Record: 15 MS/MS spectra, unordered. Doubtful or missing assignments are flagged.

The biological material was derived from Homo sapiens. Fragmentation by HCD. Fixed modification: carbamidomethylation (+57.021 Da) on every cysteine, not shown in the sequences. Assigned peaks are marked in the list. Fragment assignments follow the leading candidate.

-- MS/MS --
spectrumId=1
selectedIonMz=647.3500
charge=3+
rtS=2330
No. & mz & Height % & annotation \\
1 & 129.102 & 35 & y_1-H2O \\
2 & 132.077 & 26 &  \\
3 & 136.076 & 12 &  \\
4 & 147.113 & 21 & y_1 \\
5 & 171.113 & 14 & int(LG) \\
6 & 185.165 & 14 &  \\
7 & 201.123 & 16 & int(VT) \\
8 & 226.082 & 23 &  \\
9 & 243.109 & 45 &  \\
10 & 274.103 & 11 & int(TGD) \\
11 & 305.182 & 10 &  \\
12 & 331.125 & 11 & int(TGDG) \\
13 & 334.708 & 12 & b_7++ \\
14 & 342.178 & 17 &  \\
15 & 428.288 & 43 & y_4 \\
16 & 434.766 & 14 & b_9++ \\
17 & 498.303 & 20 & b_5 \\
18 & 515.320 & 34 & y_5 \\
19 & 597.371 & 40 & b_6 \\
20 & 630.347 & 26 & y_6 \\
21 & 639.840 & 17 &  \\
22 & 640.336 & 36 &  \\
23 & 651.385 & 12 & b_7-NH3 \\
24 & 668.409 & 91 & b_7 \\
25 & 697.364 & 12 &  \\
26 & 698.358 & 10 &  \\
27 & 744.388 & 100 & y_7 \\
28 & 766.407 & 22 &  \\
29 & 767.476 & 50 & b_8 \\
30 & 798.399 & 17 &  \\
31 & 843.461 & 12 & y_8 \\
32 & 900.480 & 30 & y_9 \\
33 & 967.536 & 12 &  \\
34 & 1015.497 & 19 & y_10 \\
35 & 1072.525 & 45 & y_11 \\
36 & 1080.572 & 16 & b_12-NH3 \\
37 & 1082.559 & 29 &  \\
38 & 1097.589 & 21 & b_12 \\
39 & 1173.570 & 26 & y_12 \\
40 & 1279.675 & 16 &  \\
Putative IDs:
* R(+0.98)LGAVVAVTGDGVNDSPALK, probability 0.99
Elemental formula: C83H142N24O29; Precursor neutral mass: 1939.028 Da; Residues the ladder does not order: R1-V5, P17-L19

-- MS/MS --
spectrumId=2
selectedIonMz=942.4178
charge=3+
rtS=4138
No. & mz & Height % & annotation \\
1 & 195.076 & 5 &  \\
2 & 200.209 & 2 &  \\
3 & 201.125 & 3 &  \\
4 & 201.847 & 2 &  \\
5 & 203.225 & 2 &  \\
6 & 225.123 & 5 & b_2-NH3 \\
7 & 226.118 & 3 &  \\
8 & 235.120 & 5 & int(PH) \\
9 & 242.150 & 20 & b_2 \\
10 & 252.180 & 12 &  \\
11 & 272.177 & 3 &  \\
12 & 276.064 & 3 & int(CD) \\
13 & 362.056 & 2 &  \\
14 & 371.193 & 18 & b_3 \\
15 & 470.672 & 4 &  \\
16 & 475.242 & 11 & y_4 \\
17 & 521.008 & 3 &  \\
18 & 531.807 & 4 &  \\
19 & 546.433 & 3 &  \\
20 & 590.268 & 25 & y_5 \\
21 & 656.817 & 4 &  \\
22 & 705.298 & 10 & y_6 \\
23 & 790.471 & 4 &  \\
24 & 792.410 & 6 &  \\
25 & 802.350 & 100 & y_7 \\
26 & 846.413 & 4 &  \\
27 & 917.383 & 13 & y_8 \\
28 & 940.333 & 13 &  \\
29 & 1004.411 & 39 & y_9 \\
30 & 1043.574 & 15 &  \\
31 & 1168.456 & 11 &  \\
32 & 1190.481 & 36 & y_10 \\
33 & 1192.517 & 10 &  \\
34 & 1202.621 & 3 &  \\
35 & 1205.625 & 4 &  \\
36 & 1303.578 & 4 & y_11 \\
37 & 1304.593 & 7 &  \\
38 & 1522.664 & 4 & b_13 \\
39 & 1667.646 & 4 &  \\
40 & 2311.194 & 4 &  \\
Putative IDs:
* LQEVPHEGPM(+15.99)CDLLWSDPDDRGGW, probability 0.90
Elemental formula: C122H177N33O41S2; Precursor neutral mass: 2824.232 Da; Residues the ladder does not order: L1-Q2, V4-L13, R21-W24

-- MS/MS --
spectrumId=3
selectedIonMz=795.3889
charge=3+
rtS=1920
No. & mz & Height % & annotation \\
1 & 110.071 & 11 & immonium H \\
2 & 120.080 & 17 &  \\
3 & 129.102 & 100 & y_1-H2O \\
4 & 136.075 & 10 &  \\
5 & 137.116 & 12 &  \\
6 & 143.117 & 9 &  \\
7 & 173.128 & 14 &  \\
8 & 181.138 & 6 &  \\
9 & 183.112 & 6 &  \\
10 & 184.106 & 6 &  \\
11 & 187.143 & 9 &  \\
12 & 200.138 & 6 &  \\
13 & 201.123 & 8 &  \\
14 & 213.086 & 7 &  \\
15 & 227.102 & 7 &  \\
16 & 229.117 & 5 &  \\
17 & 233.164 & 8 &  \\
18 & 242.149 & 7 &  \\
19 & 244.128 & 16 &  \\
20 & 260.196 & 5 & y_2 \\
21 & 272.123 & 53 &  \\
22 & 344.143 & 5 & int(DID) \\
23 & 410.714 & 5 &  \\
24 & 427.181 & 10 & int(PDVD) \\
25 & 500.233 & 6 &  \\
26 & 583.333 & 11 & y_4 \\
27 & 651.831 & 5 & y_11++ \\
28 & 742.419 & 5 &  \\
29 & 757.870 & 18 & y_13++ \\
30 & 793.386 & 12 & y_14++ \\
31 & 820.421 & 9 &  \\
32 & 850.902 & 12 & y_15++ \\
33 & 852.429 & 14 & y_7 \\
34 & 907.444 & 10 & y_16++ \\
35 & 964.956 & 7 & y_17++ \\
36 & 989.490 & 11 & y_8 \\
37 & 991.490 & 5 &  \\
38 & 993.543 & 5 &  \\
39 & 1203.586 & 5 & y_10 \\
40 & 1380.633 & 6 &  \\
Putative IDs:
* (+42.01)-GPKMDIDAPDVDVHGPDWHLK, probability 0.90
Elemental formula: C106H158N28O33S; Precursor neutral mass: 2383.145 Da; Residues the ladder does not order: G1-M4, P9-D10, D12-V13, G15-D17, W18-H19, L20-K21

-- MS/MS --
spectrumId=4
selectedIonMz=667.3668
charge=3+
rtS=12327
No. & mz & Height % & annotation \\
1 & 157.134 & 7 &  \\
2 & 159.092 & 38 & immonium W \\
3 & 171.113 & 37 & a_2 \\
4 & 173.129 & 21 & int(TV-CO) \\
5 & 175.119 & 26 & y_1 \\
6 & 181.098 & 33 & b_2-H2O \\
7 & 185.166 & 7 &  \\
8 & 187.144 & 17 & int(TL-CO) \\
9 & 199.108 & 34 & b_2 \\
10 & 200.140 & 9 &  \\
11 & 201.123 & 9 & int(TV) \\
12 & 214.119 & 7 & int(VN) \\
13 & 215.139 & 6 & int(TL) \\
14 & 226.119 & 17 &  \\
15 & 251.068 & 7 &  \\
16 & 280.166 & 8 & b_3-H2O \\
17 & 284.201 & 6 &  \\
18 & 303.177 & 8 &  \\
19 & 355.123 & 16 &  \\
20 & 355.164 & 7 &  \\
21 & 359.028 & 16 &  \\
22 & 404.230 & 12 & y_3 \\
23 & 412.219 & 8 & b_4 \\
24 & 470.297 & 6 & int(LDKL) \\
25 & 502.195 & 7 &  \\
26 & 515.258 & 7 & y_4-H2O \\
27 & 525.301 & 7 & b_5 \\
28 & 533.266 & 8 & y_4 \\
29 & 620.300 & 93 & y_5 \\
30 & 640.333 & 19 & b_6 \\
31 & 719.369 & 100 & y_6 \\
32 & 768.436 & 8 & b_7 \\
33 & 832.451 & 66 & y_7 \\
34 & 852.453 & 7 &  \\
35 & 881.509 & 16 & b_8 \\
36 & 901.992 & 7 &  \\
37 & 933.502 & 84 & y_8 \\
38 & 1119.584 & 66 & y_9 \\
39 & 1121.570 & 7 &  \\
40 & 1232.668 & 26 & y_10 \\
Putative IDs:
* PTVNLDKLWTLVSEQTR, probability 0.99
Elemental formula: C89H146N24O28; Precursor neutral mass: 1999.079 Da; Residues the ladder does not order: P1-T2, V3-N4, Q15-T16

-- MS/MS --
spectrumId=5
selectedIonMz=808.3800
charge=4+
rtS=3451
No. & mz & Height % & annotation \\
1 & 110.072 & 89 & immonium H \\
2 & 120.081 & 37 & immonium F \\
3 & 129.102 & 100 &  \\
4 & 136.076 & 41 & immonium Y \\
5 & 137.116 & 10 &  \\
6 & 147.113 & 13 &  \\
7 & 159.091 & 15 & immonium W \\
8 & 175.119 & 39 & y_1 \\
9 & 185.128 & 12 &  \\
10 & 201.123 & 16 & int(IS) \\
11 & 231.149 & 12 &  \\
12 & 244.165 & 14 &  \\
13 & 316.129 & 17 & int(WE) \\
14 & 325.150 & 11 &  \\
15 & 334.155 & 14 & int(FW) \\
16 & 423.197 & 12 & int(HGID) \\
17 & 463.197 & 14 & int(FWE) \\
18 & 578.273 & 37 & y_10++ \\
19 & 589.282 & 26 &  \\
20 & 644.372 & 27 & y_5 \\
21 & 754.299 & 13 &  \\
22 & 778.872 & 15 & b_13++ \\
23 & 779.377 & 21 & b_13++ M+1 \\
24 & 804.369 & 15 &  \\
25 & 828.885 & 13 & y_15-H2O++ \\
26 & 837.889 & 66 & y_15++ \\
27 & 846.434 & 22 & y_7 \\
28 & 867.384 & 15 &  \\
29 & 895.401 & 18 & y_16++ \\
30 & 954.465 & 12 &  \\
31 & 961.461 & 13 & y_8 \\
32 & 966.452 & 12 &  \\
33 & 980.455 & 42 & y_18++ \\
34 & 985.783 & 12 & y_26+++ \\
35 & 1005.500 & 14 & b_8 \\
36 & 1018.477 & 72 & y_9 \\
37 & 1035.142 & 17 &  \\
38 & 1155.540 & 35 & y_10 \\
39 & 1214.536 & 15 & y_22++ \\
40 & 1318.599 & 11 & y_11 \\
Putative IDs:
* KFWEVISDEHGIDPTGTYHGDSDLQLDR, probability 0.90
Elemental formula: C142H208N38O49; Precursor neutral mass: 3229.491 Da; Residues the ladder does not order: K1-F2, W3-I6, S7-D8, E9-H10, G11-I12, P14-T17, S22-D23, L24-D27

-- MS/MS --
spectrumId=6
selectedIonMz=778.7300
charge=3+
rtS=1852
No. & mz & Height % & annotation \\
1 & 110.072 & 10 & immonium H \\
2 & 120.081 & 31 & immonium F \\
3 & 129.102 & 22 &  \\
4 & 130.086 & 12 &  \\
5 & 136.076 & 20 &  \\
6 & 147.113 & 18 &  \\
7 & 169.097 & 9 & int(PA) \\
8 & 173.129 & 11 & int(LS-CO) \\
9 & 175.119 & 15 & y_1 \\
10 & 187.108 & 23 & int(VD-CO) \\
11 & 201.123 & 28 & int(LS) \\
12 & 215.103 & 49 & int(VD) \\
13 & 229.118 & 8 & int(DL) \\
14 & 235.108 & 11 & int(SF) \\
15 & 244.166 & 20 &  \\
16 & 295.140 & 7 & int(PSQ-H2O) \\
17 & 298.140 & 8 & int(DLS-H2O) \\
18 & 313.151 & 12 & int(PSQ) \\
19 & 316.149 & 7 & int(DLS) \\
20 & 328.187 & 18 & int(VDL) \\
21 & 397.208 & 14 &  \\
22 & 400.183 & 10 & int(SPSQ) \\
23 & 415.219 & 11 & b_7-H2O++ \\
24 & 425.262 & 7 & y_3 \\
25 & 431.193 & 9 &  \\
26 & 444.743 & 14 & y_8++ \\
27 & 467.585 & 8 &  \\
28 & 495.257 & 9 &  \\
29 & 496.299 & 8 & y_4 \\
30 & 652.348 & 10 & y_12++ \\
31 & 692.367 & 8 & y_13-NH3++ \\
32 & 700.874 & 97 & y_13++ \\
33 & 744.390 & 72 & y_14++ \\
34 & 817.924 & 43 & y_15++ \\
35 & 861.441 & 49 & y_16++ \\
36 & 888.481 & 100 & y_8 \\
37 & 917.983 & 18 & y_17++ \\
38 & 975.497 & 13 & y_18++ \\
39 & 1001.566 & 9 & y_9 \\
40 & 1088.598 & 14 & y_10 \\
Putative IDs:
* (+43.01)-NKVDLSFSPSQSLPASHAHLR, probability 0.90
Elemental formula: C101H160N32O32; Precursor neutral mass: 2333.168 Da; Residues the ladder does not order: N1-V3, S10-Q11, P14-H17, H19-L20

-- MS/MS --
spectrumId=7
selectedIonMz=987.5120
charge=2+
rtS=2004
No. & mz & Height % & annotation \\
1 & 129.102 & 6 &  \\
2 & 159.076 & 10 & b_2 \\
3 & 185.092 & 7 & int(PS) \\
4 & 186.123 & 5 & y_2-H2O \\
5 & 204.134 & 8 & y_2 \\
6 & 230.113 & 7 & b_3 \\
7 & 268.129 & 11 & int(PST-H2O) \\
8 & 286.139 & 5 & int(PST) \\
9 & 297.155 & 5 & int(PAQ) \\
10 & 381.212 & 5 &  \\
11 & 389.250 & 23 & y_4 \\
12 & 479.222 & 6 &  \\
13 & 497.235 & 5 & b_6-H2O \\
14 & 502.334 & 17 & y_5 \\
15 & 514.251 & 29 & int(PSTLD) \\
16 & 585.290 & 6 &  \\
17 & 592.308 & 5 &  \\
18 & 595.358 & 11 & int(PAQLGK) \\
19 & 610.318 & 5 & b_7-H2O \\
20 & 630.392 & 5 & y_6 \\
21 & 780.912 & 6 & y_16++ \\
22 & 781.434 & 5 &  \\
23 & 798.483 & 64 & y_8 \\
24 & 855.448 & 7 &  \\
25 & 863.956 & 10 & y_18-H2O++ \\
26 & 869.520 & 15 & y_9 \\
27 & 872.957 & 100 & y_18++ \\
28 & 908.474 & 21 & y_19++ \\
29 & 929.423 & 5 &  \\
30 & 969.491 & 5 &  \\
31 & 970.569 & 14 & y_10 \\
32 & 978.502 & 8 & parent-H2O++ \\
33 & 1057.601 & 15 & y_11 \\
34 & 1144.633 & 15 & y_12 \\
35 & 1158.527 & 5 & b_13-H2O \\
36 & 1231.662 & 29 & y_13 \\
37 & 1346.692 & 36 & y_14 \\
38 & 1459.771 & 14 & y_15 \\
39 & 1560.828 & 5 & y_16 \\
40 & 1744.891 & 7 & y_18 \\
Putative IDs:
* SAAPSTLDSSSTAPAQLGKKG, probability 0.99
Elemental formula: C82H140N24O32; Precursor neutral mass: 1973.009 Da; Residues the ladder does not order: S1-A2, P4-S5, P14-A15, G18-K19, K20-G21

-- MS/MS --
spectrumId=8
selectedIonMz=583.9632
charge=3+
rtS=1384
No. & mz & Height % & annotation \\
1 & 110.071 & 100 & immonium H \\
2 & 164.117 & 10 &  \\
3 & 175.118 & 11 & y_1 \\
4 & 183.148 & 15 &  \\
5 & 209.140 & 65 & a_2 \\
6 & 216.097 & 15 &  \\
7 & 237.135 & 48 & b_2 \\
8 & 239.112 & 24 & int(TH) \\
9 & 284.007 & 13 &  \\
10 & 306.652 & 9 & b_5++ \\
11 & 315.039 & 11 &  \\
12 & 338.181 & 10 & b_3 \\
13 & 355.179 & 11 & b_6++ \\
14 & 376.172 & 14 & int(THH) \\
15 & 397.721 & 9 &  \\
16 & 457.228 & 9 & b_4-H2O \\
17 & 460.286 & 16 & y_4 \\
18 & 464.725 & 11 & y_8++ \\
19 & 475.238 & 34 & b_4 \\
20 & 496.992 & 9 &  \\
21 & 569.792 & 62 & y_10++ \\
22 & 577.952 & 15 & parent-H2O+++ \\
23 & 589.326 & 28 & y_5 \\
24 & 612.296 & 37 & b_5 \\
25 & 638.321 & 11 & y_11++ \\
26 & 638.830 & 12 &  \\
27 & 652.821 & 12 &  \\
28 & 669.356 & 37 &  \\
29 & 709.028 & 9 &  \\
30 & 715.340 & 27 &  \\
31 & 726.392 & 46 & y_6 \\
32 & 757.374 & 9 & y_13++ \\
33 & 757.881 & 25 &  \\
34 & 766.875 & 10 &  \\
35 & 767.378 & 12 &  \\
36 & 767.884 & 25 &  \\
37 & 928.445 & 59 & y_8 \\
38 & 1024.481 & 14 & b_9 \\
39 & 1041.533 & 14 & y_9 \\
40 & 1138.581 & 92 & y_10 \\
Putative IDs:
* HVTHHPISDHEATLR, probability 0.50
* HVTHHPLSDHEATLR, probability 0.50
Precursor neutral mass: 1748.868 Da

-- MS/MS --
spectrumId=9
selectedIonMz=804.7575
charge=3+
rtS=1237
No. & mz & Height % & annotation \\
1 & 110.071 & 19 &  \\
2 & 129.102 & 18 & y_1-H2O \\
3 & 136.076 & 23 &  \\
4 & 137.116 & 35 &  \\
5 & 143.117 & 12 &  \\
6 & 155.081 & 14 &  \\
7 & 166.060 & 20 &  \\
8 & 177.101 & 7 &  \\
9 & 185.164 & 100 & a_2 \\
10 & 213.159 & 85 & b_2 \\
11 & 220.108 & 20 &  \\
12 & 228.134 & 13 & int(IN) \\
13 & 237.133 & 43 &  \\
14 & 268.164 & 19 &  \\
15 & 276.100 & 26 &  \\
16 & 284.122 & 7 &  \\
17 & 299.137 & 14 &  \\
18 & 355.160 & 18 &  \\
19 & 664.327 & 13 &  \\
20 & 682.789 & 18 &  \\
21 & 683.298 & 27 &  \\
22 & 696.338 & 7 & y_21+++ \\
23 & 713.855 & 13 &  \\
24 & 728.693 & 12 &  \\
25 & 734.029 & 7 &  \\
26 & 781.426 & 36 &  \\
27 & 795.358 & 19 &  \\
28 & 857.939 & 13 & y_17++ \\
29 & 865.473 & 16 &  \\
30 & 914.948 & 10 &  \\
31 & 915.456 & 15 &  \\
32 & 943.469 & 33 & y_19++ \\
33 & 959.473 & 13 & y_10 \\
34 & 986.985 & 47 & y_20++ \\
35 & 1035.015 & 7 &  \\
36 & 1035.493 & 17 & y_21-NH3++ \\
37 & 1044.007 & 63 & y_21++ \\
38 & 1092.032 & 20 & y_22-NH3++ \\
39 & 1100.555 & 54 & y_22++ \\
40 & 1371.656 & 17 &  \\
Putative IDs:
* LVINSGNGAVEDRKPSGLNGEASK, probability 0.90
Elemental formula: C100H170N32O37; Precursor neutral mass: 2411.251 Da; Residues the ladder does not order: L1-V2, G6-N7, G8-K14, P15-K24

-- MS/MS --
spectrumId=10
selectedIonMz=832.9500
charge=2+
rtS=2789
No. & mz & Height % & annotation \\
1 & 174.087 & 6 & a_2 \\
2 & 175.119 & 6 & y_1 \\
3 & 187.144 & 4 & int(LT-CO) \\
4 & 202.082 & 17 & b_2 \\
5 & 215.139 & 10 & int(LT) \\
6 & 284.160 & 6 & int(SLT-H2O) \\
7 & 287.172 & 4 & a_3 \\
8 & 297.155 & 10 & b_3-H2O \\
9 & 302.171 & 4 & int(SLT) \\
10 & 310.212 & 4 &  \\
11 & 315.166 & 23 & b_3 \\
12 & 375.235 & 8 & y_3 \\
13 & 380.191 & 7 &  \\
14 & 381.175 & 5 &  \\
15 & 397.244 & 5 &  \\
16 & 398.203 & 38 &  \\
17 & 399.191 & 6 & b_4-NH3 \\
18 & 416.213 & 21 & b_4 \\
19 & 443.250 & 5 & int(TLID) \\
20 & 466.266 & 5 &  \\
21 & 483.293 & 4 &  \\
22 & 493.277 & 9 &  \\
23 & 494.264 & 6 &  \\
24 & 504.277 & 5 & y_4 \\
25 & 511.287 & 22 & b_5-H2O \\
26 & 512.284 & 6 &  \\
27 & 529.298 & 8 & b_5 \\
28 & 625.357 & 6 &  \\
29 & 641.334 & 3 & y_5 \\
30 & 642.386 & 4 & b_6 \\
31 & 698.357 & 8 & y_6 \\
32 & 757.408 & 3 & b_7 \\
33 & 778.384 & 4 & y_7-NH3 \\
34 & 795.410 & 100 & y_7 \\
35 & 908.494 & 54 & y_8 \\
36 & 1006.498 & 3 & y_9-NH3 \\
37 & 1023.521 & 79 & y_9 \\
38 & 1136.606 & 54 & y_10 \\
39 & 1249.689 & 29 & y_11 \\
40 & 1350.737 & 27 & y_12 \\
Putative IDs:
* NSLTLIDLPGHESLR, probability 0.99
Elemental formula: C72H121N21O24; Precursor neutral mass: 1663.885 Da; Residues the ladder does not order: N1-S2, S13-L14

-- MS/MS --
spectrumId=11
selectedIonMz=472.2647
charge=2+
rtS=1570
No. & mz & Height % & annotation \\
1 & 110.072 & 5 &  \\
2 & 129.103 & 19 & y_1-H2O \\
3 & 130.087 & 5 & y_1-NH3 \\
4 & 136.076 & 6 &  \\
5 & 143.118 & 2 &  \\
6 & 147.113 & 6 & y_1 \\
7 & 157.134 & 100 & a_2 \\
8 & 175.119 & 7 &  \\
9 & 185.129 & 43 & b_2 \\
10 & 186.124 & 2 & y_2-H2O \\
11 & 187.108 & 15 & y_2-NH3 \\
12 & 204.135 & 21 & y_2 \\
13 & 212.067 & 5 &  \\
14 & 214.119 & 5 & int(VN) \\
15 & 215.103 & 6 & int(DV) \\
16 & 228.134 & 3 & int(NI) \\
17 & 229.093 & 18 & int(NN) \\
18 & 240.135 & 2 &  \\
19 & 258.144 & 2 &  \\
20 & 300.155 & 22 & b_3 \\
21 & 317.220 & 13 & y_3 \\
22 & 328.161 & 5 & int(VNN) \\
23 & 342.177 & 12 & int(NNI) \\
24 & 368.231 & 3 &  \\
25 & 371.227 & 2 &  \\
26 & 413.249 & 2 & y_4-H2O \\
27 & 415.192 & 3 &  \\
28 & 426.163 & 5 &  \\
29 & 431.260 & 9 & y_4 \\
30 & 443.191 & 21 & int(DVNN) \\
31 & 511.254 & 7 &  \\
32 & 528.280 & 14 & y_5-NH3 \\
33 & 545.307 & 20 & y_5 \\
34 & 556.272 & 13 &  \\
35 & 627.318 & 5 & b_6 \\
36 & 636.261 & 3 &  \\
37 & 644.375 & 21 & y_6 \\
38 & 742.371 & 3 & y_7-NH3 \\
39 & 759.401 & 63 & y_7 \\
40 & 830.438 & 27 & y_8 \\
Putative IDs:
* LADVNNIGK, probability 0.99
Elemental formula: C40H70N12O14; Precursor neutral mass: 942.515 Da; Residues the ladder does not order: none

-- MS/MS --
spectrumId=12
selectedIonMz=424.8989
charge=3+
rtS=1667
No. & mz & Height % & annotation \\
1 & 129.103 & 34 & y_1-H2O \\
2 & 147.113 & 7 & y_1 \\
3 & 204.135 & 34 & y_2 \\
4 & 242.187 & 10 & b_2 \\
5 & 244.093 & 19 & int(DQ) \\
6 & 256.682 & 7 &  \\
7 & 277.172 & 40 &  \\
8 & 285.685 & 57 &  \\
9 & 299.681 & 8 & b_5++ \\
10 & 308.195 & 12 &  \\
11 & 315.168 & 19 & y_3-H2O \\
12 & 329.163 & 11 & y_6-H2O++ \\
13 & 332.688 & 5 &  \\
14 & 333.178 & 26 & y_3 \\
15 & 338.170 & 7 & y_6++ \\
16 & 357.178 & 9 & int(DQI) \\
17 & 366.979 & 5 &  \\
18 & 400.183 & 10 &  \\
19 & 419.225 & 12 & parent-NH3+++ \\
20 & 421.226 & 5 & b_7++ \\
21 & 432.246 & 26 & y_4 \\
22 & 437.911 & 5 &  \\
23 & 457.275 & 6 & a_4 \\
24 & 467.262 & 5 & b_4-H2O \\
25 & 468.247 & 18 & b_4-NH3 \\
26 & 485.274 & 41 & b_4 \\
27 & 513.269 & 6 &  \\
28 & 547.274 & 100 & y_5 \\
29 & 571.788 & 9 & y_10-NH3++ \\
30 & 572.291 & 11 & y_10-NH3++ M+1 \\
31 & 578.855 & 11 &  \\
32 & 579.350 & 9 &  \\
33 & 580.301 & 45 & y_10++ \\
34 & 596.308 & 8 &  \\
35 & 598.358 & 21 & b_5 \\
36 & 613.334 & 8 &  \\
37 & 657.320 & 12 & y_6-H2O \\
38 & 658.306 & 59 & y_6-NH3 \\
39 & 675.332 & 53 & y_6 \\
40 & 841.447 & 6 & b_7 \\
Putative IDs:
* LKDQIQDVEGK, probability 0.99
Elemental formula: C54H93N15O20; Precursor neutral mass: 1271.675 Da; Residues the ladder does not order: D3-Q4

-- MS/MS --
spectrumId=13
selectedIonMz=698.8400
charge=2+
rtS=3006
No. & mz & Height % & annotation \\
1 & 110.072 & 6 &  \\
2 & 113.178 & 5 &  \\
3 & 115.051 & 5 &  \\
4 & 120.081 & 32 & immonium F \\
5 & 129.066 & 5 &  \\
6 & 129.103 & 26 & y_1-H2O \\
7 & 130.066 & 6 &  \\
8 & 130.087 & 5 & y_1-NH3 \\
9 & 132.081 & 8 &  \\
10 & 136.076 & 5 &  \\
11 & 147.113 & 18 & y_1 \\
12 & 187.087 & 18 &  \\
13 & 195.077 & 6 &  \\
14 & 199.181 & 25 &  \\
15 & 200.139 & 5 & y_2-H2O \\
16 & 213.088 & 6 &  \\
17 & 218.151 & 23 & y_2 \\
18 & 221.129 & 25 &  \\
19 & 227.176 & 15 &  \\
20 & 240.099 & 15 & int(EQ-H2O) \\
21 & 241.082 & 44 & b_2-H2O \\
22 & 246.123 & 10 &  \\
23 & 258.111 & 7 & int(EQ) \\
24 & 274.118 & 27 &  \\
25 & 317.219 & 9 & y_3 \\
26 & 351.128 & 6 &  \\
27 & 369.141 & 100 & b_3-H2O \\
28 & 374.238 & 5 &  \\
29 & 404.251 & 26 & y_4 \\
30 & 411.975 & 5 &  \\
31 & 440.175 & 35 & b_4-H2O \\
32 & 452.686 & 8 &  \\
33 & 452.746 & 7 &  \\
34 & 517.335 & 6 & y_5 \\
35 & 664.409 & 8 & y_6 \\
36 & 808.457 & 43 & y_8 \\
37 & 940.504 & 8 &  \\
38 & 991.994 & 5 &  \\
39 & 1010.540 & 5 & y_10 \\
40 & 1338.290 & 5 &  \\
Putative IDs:
* EEQAMGSFLSVAK, probability 0.98
Elemental formula: C60H97N15O21S; Precursor neutral mass: 1395.665 Da; Residues the ladder does not order: E1-Q3, A4-M5, G6-S7

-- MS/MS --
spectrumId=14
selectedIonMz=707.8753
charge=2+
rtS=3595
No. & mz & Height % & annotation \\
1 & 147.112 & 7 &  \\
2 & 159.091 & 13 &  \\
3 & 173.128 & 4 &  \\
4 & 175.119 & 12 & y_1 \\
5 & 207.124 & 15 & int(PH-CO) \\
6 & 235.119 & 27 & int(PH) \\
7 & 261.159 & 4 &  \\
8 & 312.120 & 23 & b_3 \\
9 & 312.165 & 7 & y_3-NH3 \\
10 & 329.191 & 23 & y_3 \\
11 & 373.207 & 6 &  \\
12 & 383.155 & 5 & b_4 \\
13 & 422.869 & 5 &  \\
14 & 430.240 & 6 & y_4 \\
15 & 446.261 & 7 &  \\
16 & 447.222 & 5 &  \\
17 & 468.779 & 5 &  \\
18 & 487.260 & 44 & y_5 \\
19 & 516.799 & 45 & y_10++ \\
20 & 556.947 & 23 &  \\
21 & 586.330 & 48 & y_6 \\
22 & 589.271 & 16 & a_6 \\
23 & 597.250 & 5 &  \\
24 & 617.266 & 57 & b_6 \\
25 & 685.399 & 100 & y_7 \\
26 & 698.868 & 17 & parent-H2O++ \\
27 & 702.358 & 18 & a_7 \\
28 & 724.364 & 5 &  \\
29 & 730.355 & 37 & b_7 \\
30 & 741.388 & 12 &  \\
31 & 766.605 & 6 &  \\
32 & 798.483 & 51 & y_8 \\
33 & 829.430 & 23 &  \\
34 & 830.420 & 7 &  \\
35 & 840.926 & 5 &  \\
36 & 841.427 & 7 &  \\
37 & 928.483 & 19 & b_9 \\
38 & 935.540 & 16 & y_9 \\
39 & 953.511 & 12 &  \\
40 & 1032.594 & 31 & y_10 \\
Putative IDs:
* (-17.03)-QAEAPHIVVGTPGR, probability 0.99
Elemental formula: C62H99N19O19; Precursor neutral mass: 1413.736 Da; Residues the ladder does not order: Q1-E3, P12-G13

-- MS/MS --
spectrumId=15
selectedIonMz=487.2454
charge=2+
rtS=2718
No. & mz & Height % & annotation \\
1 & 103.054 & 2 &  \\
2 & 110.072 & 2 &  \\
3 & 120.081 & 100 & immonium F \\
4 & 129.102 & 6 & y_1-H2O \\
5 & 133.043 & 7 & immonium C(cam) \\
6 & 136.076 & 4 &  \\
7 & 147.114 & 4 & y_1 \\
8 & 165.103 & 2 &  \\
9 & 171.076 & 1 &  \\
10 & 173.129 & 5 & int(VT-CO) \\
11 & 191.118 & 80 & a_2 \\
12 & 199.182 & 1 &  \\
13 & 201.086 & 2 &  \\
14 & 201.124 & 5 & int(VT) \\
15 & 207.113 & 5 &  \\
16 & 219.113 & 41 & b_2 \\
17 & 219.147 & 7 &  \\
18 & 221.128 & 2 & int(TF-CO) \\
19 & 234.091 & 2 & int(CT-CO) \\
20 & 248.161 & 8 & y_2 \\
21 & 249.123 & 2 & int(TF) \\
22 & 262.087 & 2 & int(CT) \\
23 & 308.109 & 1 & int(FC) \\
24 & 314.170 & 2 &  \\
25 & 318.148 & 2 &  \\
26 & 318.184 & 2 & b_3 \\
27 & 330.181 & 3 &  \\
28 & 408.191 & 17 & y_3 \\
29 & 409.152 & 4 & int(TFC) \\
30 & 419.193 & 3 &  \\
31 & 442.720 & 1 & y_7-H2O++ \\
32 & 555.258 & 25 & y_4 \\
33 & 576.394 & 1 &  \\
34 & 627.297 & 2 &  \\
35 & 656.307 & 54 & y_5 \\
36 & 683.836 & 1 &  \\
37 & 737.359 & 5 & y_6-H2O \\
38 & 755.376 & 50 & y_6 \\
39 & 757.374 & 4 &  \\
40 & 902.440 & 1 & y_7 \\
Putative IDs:
* AFVTFCTK, probability 0.99
Elemental formula: C45H68N10O12S; Precursor neutral mass: 972.476 Da; Residues the ladder does not order: none